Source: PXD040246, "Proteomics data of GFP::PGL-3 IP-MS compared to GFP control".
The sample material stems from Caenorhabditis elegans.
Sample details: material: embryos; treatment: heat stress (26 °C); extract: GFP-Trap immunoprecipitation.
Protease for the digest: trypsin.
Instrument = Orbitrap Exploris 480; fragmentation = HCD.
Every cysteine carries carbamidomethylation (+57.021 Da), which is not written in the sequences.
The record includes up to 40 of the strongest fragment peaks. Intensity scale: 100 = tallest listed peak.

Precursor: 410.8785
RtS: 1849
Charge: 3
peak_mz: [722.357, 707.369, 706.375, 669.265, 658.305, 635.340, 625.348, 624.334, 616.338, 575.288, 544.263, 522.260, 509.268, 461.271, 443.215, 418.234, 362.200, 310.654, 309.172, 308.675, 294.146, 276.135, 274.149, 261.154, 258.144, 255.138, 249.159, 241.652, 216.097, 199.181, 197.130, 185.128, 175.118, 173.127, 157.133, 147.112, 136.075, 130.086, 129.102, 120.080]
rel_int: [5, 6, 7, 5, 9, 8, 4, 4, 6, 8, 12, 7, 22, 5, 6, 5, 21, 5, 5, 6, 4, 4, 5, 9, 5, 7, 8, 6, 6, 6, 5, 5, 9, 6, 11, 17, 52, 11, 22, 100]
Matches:
1. M(+15.99)KELGFFSQK (0.98)
Modified residues: oxidation on M1
Chemical formula: C56H87N13O16S
Calculated mass: 1229.6114 Da
Precursor error: +1.8 ppm
Explained intensity: 50%
Backbone bonds with an ion: 5 of 9
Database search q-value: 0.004
Protein match: Centromere/kinetochore protein zw10 homolog (czw-1, Q19642)
Position in protein: 362-371
Observed mass: 1229.614 Da
Interpreted peaks:
- 120.080: imm(F)
- 129.102: y1-H2O
- 130.086: y1-NH3
- 147.112: y1
- 216.097: int SQ
- 255.138: y4^2
- 258.144: y2-NH3
- 276.135: b2
- 362.200: y3
- 509.268: y4
- 575.288: b5
- 722.357: b6